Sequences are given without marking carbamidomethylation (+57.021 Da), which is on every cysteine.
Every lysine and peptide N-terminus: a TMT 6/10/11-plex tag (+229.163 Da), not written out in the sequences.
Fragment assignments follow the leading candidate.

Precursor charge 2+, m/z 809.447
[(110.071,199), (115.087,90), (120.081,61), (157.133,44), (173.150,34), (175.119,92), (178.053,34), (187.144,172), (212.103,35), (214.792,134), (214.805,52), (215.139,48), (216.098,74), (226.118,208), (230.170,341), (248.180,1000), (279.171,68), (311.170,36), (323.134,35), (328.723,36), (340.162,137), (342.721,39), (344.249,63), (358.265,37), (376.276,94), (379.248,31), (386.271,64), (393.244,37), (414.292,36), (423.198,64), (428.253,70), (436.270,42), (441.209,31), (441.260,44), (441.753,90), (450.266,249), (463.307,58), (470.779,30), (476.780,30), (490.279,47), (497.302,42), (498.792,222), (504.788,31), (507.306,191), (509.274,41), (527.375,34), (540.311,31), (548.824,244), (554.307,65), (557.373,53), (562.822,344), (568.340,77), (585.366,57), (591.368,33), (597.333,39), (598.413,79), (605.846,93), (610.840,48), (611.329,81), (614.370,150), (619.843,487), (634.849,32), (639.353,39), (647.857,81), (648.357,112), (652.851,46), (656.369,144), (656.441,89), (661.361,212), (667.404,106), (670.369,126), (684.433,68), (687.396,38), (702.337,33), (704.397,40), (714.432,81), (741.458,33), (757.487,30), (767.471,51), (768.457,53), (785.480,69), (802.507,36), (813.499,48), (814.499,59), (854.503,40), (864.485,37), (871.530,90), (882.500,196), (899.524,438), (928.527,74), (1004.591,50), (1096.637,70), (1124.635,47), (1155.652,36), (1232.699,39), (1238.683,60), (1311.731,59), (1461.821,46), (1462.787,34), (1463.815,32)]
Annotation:
| m/z | ion |
|---|---|
| 279.17 | y2 |
| 386.27 | b1 |
| 585.37 | b3 |
| 684.43 | b4 |
| 785.48 | b5 |
| 899.52 | b6 |
| 450.27 | b6(2+) |
| 498.79 | b7(2+) |
| 1124.64 | b8 |
| 562.82 | b8(2+) |
| 1238.68 | b9 |
| 619.84 | b9(2+) |
| 670.37 | b10(2+) |
| 497.30 | b2-NH3 |
| 568.34 | b3-NH3 |
| 667.40 | b4-NH3 |
| 767.47 | b5-H2O |
| 768.46 | b5-NH3 |
| 882.50 | b6-NH3 |
| 441.26 | b6-H2O(2+) |
| 441.75 | b6-NH3(2+) |
| 490.28 | b7-NH3(2+) |
| 554.31 | b8-NH3(2+) |
| 610.84 | b9-H2O(2+) |
| 611.33 | b9-NH3(2+) |
| 661.36 | b10-H2O(2+) |
| 557.37 | a3 |
| 656.44 | a4 |
| 757.49 | a5 |
| 871.53 | a6 |
| 1096.64 | a8 |
| 340.16 | internal NPQ |
| 441.21 | internal TNPQ |
| 120.08 | F immonium |
| 230.17 | tag ion |
Match: RQAVTNPQNTLF
Probability: 0.99
PTMs: only the fixed ones
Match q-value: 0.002
Peptide ends: one end was not made by the enzyme
Stretches of unproven order: Q2-A3, L11-F12

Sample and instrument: The digest was prepared with trypsin.